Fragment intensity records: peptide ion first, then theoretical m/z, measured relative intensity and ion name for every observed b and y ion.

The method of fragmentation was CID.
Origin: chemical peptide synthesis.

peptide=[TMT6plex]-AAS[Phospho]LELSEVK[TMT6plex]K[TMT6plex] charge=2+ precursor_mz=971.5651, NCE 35
add_peak(301.207, 0.210) <b1>
add_peak(372.244, 0.230) <b2>
add_peak(376.276, 0.450) <y1>
add_peak(524.842, 0.020) <y5(2+)>
add_peak(581.384, 0.050) <y6(2+)>
add_peak(702.447, 0.190) <y8(2+)>
add_peak(733.534, 0.730) <y2>
add_peak(781.369, 0.420) <b5>
add_peak(783.931, 0.490) <b10(2+)>
add_peak(785.947, 0.260) <y9(2+)>
add_peak(821.465, 0.110) <y10(2+)>
add_peak(832.602, 0.730) <y3>
add_peak(894.453, 0.890) <b6>
add_peak(961.645, 0.250) <y4>
add_peak(1048.677, 0.750) <y5>
add_peak(1110.528, 0.100) <b8>
add_peak(1161.761, 1.000) <y6>
add_peak(1209.597, 0.190) <b9>
add_peak(1290.803, 0.370) <y7>
add_peak(1403.887, 0.900) <y8>
add_peak(1566.854, 0.330) <b10>
add_peak(1570.886, 0.080) <y9>

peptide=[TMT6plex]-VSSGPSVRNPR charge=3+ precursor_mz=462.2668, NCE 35
add_peak(175.119, 0.302) <y1>
add_peak(193.611, 0.019) <y3(2+)>
add_peak(272.172, 0.396) <y2>
add_peak(321.196, 0.189) <y5(2+)>
add_peak(329.239, 0.189) <b1>
add_peak(364.712, 0.094) <y6(2+)>
add_peak(386.215, 0.245) <y3>
add_peak(413.238, 0.132) <y7(2+)>
add_peak(416.271, 0.415) <b2>
add_peak(441.749, 0.623) <y8(2+)>
add_peak(485.265, 0.170) <y9(2+)>
add_peak(500.293, 0.377) <b8(2+)>
add_peak(503.303, 0.170) <b3>
add_peak(528.781, 0.377) <y10(2+)>
add_peak(542.316, 0.132) <y4>
add_peak(557.314, 0.698) <b9(2+)>
add_peak(560.324, 1.000) <b4>
add_peak(605.841, 0.321) <b10(2+)>
add_peak(641.384, 0.019) <y5>
add_peak(728.416, 0.057) <y6>
add_peak(744.409, 0.151) <b6>
add_peak(825.469, 0.019) <y7>
add_peak(843.477, 0.076) <b7>

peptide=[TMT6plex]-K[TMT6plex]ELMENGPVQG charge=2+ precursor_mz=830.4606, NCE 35
add_peak(400.219, 0.020) <y4>
add_peak(457.241, 0.030) <y5>
add_peak(545.323, 0.050) <b5(2+)>
add_peak(571.283, 0.020) <y6>
add_peak(587.428, 0.080) <b1>
add_peak(602.344, 0.060) <b6(2+)>
add_peak(630.855, 0.180) <b7(2+)>
add_peak(679.381, 0.880) <b8(2+)>
add_peak(700.326, 0.030) <y7>
add_peak(716.471, 0.070) <b2>
add_peak(728.915, 1.000) <b9(2+)>
add_peak(792.945, 0.930) <b10(2+)>
add_peak(960.595, 0.070) <b4>
add_peak(1073.493, 0.010) <y10>
add_peak(1089.638, 0.100) <b5>
add_peak(1203.681, 0.100) <b6>
add_peak(1260.702, 0.080) <b7>
add_peak(1456.823, 0.030) <b9>

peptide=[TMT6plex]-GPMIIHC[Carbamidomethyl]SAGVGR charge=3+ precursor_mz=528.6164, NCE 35
add_peak(175.119, 0.020) <y1>
add_peak(230.137, 0.050) <y5(2+)>
add_peak(232.140, 0.020) <y2>
add_peak(287.192, 0.010) <b1>
add_peak(331.209, 0.020) <y3>
add_peak(353.669, 0.030) <y7(2+)>
add_peak(384.244, 0.010) <b2>
add_peak(388.230, 0.120) <y4>
add_peak(422.198, 0.760) <y8(2+)>
add_peak(439.760, 0.500) <b6(2+)>
add_peak(459.267, 0.170) <y5>
add_peak(478.740, 0.080) <y9(2+)>
add_peak(515.285, 0.210) <b3>
add_peak(535.282, 0.030) <y10(2+)>
add_peak(546.299, 0.500) <y6>
add_peak(563.291, 0.090) <b8(2+)>
add_peak(598.810, 0.060) <b9(2+)>
add_peak(600.802, 0.080) <y11(2+)>
add_peak(627.320, 0.140) <b10(2+)>
add_peak(628.369, 0.630) <b4>
add_peak(649.329, 0.040) <y12(2+)>
add_peak(676.854, 0.100) <b11(2+)>
add_peak(705.365, 0.090) <b12(2+)>
add_peak(706.330, 1.000) <y7>
add_peak(741.453, 0.910) <b5>
add_peak(843.389, 0.280) <y8>
add_peak(878.512, 0.030) <b6>
add_peak(956.473, 0.020) <y9>

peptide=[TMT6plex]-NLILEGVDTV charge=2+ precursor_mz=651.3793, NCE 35
add_peak(219.134, 0.071) <y2>
add_peak(334.161, 0.286) <y3>
add_peak(457.297, 0.071) <b2>
add_peak(490.251, 0.321) <y5>
add_peak(570.381, 0.500) <b3>
add_peak(619.293, 0.857) <y6>
add_peak(683.465, 0.714) <b4>
add_peak(732.377, 0.393) <y7>
add_peak(812.508, 0.607) <b5>
add_peak(845.461, 0.036) <y8>
add_peak(869.529, 0.179) <b6>
add_peak(958.546, 0.036) <y9>
add_peak(968.598, 1.000) <b7>
add_peak(1083.625, 0.286) <b8>

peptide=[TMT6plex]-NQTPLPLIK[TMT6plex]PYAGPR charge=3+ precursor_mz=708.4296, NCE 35
add_peak(272.172, 0.015) <y2>
add_peak(329.193, 0.046) <y3>
add_peak(344.213, 0.200) <b1>
add_peak(400.230, 0.046) <y4>
add_peak(472.272, 0.369) <b2>
add_peak(509.306, 0.154) <y7(2+)>
add_peak(563.294, 0.062) <y5>
add_peak(565.848, 0.138) <y8(2+)>
add_peak(573.319, 0.584) <b3>
add_peak(622.390, 0.031) <y9(2+)>
add_peak(660.346, 0.969) <y6>
add_peak(670.372, 0.539) <b4>
add_peak(727.458, 0.077) <y11(2+)>
add_peak(732.471, 1.000) <b9(2+)>
add_peak(775.985, 0.631) <y12(2+)>
add_peak(780.997, 0.031) <b10(2+)>
add_peak(783.456, 0.615) <b5>
add_peak(826.508, 0.261) <y13(2+)>
add_peak(862.529, 0.138) <b11(2+)>
add_peak(880.509, 0.015) <b6>
add_peak(890.538, 0.261) <y14(2+)>
add_peak(898.048, 0.108) <b12(2+)>
add_peak(926.558, 0.200) <b13(2+)>
add_peak(975.085, 0.246) <b14(2+)>
add_peak(993.593, 0.138) <b7>
add_peak(1017.604, 0.277) <y7>
add_peak(1106.677, 0.092) <b8>
add_peak(1130.688, 0.138) <y8>
add_peak(1243.772, 0.062) <y9>
add_peak(1340.825, 0.246) <y10>
add_peak(1550.962, 0.077) <y12>

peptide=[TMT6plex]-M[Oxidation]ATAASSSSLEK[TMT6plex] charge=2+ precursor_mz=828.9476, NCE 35
add_peak(376.276, 0.800) <y1>
add_peak(377.206, 0.320) <b1>
add_peak(448.243, 0.170) <b2>
add_peak(505.318, 0.410) <y2>
add_peak(549.290, 0.230) <b3>
add_peak(618.402, 0.250) <y3>
add_peak(620.328, 0.350) <b4>
add_peak(691.365, 0.390) <b5>
add_peak(705.434, 0.370) <y4>
add_peak(778.397, 0.260) <b6>
add_peak(792.466, 0.340) <y5>
add_peak(865.429, 0.110) <b7>
add_peak(879.498, 0.570) <y6>
add_peak(952.461, 0.080) <b8>
add_peak(966.531, 1.000) <y7>
add_peak(1037.568, 0.890) <y8>
add_peak(1039.493, 0.110) <b9>
add_peak(1108.605, 0.730) <y9>
add_peak(1152.577, 0.090) <b10>
add_peak(1209.652, 0.550) <y10>
add_peak(1280.690, 0.650) <y11>
add_peak(1281.619, 0.720) <b11>

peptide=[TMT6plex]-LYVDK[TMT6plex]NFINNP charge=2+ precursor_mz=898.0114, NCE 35
add_peak(343.254, 0.160) <b1>
add_peak(506.318, 0.160) <b2>
add_peak(539.339, 0.040) <b5(2+)>
add_peak(596.361, 0.160) <b6(2+)>
add_peak(605.386, 0.160) <b3>
add_peak(669.895, 0.240) <b7(2+)>
add_peak(718.352, 0.200) <y6>
add_peak(720.413, 1.000) <b4>
add_peak(726.437, 0.120) <b8(2+)>
add_peak(726.888, 0.720) <y10(2+)>
add_peak(840.480, 0.200) <b10(2+)>
add_peak(1075.610, 0.720) <y7>
add_peak(1077.671, 0.120) <b5>
add_peak(1190.637, 0.160) <y8>
add_peak(1191.714, 0.120) <b6>
add_peak(1289.705, 0.160) <y9>
add_peak(1338.782, 0.080) <b7>
add_peak(1452.768, 0.280) <y10>
add_peak(1565.909, 0.080) <b9>

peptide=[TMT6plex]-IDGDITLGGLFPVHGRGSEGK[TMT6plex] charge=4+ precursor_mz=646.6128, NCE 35
add_peak(343.254, 0.030) <b1>
add_peak(352.863, 0.030) <y8(3+)>
add_peak(376.276, 0.070) <y1>
add_peak(418.237, 0.180) <y10(3+)>
add_peak(433.297, 0.030) <y2>
add_peak(458.281, 0.020) <b2>
add_peak(460.262, 0.090) <y7(2+)>
add_peak(467.260, 0.200) <y11(3+)>
add_peak(504.954, 0.030) <y12(3+)>
add_peak(515.303, 0.100) <b3>
add_peak(523.961, 0.100) <y13(3+)>
add_peak(528.791, 0.090) <y8(2+)>
add_peak(542.969, 0.160) <y14(3+)>
add_peak(562.340, 0.040) <y3>
add_peak(578.325, 0.070) <y9(2+)>
add_peak(580.663, 0.170) <y15(3+)>
add_peak(614.346, 0.180) <y16(3+)>
add_peak(626.686, 0.090) <b16(3+)>
add_peak(626.852, 0.900) <y10(2+)>
add_peak(630.330, 0.280) <b4>
add_peak(674.704, 0.020) <b18(3+)>
add_peak(690.383, 0.020) <y18(3+)>
add_peak(700.386, 0.660) <y11(2+)>
add_peak(706.393, 0.040) <y5>
add_peak(709.390, 0.020) <y19(3+)>
add_peak(717.718, 0.020) <b19(3+)>
add_peak(736.725, 0.020) <b20(3+)>
add_peak(743.414, 0.170) <b5>
add_peak(747.732, 0.030) <y20(3+)>
add_peak(756.928, 0.110) <y12(2+)>
add_peak(785.439, 0.440) <y13(2+)>
add_peak(813.949, 1.000) <y14(2+)>
add_peak(832.964, 0.040) <b14(2+)>
add_peak(844.461, 0.170) <b6>
add_peak(862.494, 0.010) <y6>
add_peak(870.491, 0.100) <y15(2+)>
add_peak(921.015, 0.030) <y16(2+)>
add_peak(957.545, 0.040) <b7>
add_peak(1014.567, 0.040) <b8>
add_peak(1071.588, 0.180) <b9>
add_peak(1184.672, 0.050) <b10>
add_peak(1331.741, 0.020) <b11>

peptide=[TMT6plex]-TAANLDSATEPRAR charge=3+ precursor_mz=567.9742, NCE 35
add_peak(175.119, 0.040) <y1>
add_peak(246.156, 0.030) <y2>
add_peak(250.159, 0.390) <y4(2+)>
add_peak(314.680, 0.010) <y5(2+)>
add_peak(331.218, 0.030) <b1>
add_peak(365.204, 0.050) <y6(2+)>
add_peak(400.722, 0.030) <y7(2+)>
add_peak(402.255, 0.050) <b2>
add_peak(444.238, 1.000) <y8(2+)>
add_peak(473.292, 0.100) <b3>
add_peak(499.310, 0.170) <y4>
add_peak(501.752, 0.030) <y9(2+)>
add_peak(558.294, 0.040) <y10(2+)>
add_peak(587.335, 0.250) <b4>
add_peak(615.315, 0.020) <y11(2+)>
add_peak(628.353, 0.040) <y5>
add_peak(650.833, 0.050) <y12(2+)>
add_peak(686.352, 0.070) <y13(2+)>
add_peak(700.419, 0.070) <b5>
add_peak(728.883, 0.070) <b12(2+)>
add_peak(729.400, 0.120) <y6>
add_peak(764.402, 0.120) <b13(2+)>
add_peak(800.437, 0.020) <y7>
add_peak(815.446, 0.610) <b6>
add_peak(887.469, 0.040) <y8>
add_peak(902.478, 0.030) <b7>
add_peak(973.515, 0.020) <b8>
add_peak(1203.605, 0.080) <b10>

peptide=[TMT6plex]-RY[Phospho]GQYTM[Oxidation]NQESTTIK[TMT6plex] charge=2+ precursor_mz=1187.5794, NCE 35
add_peak(376.276, 0.790) <y1>
add_peak(386.271, 0.090) <b1>
add_peak(489.360, 0.360) <y2>
add_peak(575.319, 0.010) <y8(2+)>
add_peak(590.407, 0.390) <y3>
add_peak(629.301, 0.130) <b2>
add_peak(648.837, 0.020) <y9(2+)>
add_peak(686.322, 0.060) <b3>
add_peak(691.455, 0.340) <y4>
add_peak(699.361, 0.070) <y10(2+)>
add_peak(734.318, 0.090) <b9(2+)>
add_peak(778.487, 1.000) <y5>
add_peak(780.892, 0.030) <y11(2+)>
add_peak(798.839, 0.060) <b10(2+)>
add_peak(814.381, 0.190) <b4>
add_peak(844.922, 0.050) <y12(2+)>
add_peak(873.432, 0.050) <y13(2+)>
add_peak(892.879, 0.070) <b12(2+)>
add_peak(907.530, 0.260) <y6>
add_peak(943.403, 0.120) <b13(2+)>
add_peak(977.444, 0.490) <b5>
add_peak(994.947, 0.120) <y14(2+)>
add_peak(999.945, 0.090) <b14(2+)>
add_peak(1035.588, 0.320) <y7>
add_peak(1078.492, 0.350) <b6>
add_peak(1149.631, 0.340) <y8>
add_peak(1225.527, 0.060) <b7>
add_peak(1296.667, 0.140) <y9>
add_peak(1339.570, 0.210) <b8>
add_peak(1397.714, 0.230) <y10>
add_peak(1467.629, 0.120) <b9>
add_peak(1560.778, 0.130) <y11>
add_peak(1596.672, 0.530) <b10>
add_peak(1683.704, 0.040) <b11>
add_peak(1688.836, 0.030) <y12>
add_peak(1745.858, 0.050) <y13>
add_peak(1784.751, 0.010) <b12>
add_peak(1885.799, 0.030) <b13>
add_peak(1988.887, 0.050) <y14>
add_peak(1998.883, 0.210) <b14>

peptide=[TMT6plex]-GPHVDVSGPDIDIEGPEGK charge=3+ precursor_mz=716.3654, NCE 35
add_peak(261.155, 0.140) <b3(2+)>
add_peak(287.192, 0.050) <b1>
add_peak(310.690, 0.100) <b4(2+)>
add_peak(365.193, 0.010) <y7(2+)>
add_peak(368.203, 1.000) <b5(2+)>
add_peak(384.244, 0.070) <b2>
add_peak(417.737, 0.450) <b6(2+)>
add_peak(430.230, 0.060) <y4>
add_peak(461.253, 0.240) <b7(2+)>
add_peak(487.251, 0.240) <y5>
add_peak(489.764, 0.350) <b8(2+)>
add_peak(521.303, 0.340) <b3>
add_peak(536.761, 0.020) <y10(2+)>
add_peak(538.290, 0.050) <b9(2+)>
add_peak(585.288, 0.400) <y11(2+)>
add_peak(595.804, 0.510) <b10(2+)>
add_peak(613.799, 0.170) <y12(2+)>
add_peak(616.294, 0.190) <y6>
add_peak(620.372, 0.160) <b4>
add_peak(652.346, 0.200) <b11(2+)>
add_peak(657.315, 0.080) <y13(2+)>
add_peak(706.849, 0.130) <y14(2+)>
add_peak(709.859, 0.010) <b12(2+)>
add_peak(729.378, 0.160) <y7>
add_peak(735.399, 0.170) <b5>
add_peak(764.362, 0.020) <y15(2+)>
add_peak(766.401, 0.180) <b13(2+)>
add_peak(813.896, 0.040) <y16(2+)>
add_peak(830.923, 0.410) <b14(2+)>
add_peak(834.467, 0.190) <b6>
add_peak(844.405, 0.360) <y8>
add_peak(859.433, 0.080) <b15(2+)>
add_peak(882.426, 0.020) <y17(2+)>
add_peak(907.960, 0.020) <b16(2+)>
add_peak(921.499, 0.150) <b7>
add_peak(957.489, 0.160) <y9>
add_peak(972.481, 0.130) <b17(2+)>
add_peak(978.521, 0.210) <b8>
add_peak(1000.992, 0.020) <b18(2+)>
add_peak(1072.516, 0.050) <y10>
add_peak(1075.573, 0.010) <b9>
add_peak(1169.568, 0.320) <y11>
add_peak(1190.600, 0.020) <b10>
add_peak(1226.590, 0.310) <y12>
add_peak(1303.684, 0.020) <b11>
add_peak(1313.622, 0.270) <y13>
add_peak(1412.690, 0.040) <y14>
add_peak(1527.717, 0.040) <y15>

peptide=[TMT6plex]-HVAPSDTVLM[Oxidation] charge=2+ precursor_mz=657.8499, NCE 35
add_peak(279.137, 0.430) <y2>
add_peak(367.229, 0.030) <b1>
add_peak(378.206, 0.040) <y3>
add_peak(418.727, 0.030) <b6(2+)>
add_peak(466.298, 0.110) <b2>
add_peak(469.251, 0.340) <b7(2+)>
add_peak(479.253, 0.060) <y4>
add_peak(518.785, 0.700) <b8(2+)>
add_peak(537.335, 0.480) <b3>
add_peak(575.327, 0.780) <b9(2+)>
add_peak(594.280, 0.040) <y5>
add_peak(634.387, 0.010) <b4>
add_peak(721.419, 0.040) <b5>
add_peak(778.365, 0.340) <y7>
add_peak(836.446, 0.140) <b6>
add_peak(849.402, 0.090) <y8>
add_peak(937.494, 0.110) <b7>
add_peak(948.471, 0.020) <y9>
add_peak(1036.562, 1.000) <b8>
add_peak(1149.646, 0.380) <b9>